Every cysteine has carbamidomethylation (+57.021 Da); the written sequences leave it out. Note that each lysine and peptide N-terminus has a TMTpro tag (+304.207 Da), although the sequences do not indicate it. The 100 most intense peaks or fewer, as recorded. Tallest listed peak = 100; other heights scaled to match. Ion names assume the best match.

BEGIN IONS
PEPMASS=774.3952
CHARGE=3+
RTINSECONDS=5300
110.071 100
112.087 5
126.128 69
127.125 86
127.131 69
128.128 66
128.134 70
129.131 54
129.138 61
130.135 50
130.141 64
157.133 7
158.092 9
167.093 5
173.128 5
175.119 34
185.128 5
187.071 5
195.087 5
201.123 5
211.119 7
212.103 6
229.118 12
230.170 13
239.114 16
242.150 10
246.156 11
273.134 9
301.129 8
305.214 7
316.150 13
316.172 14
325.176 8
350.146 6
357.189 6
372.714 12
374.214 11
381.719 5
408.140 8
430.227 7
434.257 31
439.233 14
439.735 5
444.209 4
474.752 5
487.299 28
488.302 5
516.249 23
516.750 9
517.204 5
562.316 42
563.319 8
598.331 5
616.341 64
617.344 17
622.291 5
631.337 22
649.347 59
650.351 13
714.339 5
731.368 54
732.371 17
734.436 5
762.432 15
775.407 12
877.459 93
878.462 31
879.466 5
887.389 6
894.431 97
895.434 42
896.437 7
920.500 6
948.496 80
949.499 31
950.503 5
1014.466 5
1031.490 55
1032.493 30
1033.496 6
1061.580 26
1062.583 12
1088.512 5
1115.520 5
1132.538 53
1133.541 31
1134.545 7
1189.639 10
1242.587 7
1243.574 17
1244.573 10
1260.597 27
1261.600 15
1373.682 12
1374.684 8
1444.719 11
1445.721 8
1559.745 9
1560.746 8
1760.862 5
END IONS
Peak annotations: 175.119 [y1], 246.156 [y2], 374.214 [y3], 487.299 [y4], 616.341 [y5], 731.368 [y6], 894.431 [y7], 1031.490 [y8], 516.249 [y8²⁺], 1132.538 [y9], 1260.597 [y10], 1373.682 [y11], 1444.719 [y12], 1559.745 [y13], 434.257 [b1], 562.316 [b2], 649.347 [b3], 762.432 [b4], 877.459 [b5], 948.496 [b6], 1061.580 [b7], 1189.639 [b8], 158.092 [y1-NH3], 357.189 [y3-NH3], 598.331 [y5-H2O], 714.339 [y6-NH3], 1014.466 [y8-NH3], 1115.520 [y9-NH3], 1242.587 [y10-H2O], 1243.574 [y10-NH3], 622.291 [y10-NH3²⁺], 631.337 [b3-H2O], 734.436 [a4], 920.500 [a6], 157.133 [AL-CO internal], 173.128 [SL-CO internal], 185.128 [AL internal], 187.071 [DA internal], 201.123 [SL internal], 211.119 [TH-CO internal], 229.118 [LD internal], 239.114 [TH internal], 242.150 [LQ internal], 273.134 [HY-CO internal], 301.129 [HY internal], 316.150 [SLD internal], 408.140 [YDE internal], 444.209 [QSLD internal], 517.204 [THYD internal], 110.071 [immonium H], 112.087 [immonium R-NH3], 305.214 [tag ion], 126.128 [reporter ion], 127.125 [reporter ion], 127.131 [reporter ion], 128.128 [reporter ion], 128.134 [reporter ion], 129.131 [reporter ion], 129.138 [reporter ion], 130.135 [reporter ion], 130.141 [reporter ion], 488.302 [y4 isotope], 516.750 [y8²⁺ isotope], 563.319 [b2 isotope], 617.344 [y5 isotope], 650.351 [b3 isotope], 732.371 [y6 isotope], 878.462 [b5 isotope], 879.466 [b5 2nd isotope], 895.434 [y7 isotope], 896.437 [y7 2nd isotope], 949.499 [b6 isotope], 950.503 [b6 2nd isotope], 1032.493 [y8 isotope], 1033.496 [y8 2nd isotope], 1062.583 [b7 isotope], 1133.541 [y9 isotope], 1134.545 [y9 2nd isotope], 1244.573 [y10-NH3 isotope], 1261.600 [y10 isotope], 1374.684 [y11 isotope], 1445.721 [y12 isotope], 1560.746 [y13 isotope]
Potential peptides:
1. EQSLDALQTHYDELQAR (high)
PTMs: only the fixed ones | Monoisotopic mass: 2320.1620 Da | Precursor error: +0.8 ppm | Intensity explained: 94% | Bond coverage: 16 of 16 | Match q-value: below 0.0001 | Source protein: Golgin subfamily A member 3 (GOLGA3, Q08378) | Location: 737-753 | Organism: Homo sapiens | Stretches of unproven order: none

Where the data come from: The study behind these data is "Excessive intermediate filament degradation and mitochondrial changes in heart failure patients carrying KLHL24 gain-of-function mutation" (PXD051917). Species of origin: Homo sapiens. The digesting enzyme was trypsin. Acquisition: HCD on Orbitrap Exploris 480.